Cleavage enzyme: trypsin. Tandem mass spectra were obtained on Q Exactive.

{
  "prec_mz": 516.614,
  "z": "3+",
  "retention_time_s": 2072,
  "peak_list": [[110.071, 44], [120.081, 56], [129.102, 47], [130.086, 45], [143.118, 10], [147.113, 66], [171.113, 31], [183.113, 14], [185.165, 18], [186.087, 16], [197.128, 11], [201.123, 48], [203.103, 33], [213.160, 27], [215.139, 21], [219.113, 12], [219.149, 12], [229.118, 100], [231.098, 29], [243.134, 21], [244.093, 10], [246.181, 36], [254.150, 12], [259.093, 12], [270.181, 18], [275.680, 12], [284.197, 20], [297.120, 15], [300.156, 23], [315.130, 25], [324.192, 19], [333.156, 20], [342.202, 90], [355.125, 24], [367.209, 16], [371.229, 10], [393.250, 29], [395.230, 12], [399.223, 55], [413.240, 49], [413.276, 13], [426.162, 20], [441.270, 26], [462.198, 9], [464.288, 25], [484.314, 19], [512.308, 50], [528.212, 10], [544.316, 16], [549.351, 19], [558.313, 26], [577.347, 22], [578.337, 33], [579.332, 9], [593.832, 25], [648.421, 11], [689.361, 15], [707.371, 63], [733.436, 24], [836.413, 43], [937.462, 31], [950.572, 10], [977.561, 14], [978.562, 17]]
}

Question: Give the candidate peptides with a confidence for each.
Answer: {"VEIVAVTEENAFVK": 0.99}

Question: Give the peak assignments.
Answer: 147.113 y1, 246.181 y2, 393.250 y3, 197.128 y3(2+), 464.288 y4, 707.371 y6, 836.413 y7, 937.462 y8, 229.118 b2, 342.202 b3, 441.270 b4, 512.308 b5, 129.102 y1-18, 130.086 y1-17, 689.361 y6-18, 324.192 b3-18, 201.123 a2, 413.276 a4, 484.314 a5, 143.118 internal VA-28, 171.113 internal VA, 185.165 internal IV-28, 186.087 internal NA, 203.103 internal TE-28, 213.160 internal IV, 215.139 internal EI-28, 219.113 internal AF, 231.098 internal TE, 243.134 internal EI, 244.093 internal EN, 259.093 internal EE, 270.181 internal VAV, 284.197 internal IVA, 297.120 internal ENA-18, 315.130 internal ENA, 333.156 internal NAF, 371.229 internal VAVT, 413.240 internal EIVA, 462.198 internal ENAF, 120.081 imm(F)

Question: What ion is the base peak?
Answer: m/z 229.118: b2, the first 2 residues (VE), charge 1+.

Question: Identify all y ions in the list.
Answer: y1, y2, y3, y4, y6, y7 and y8.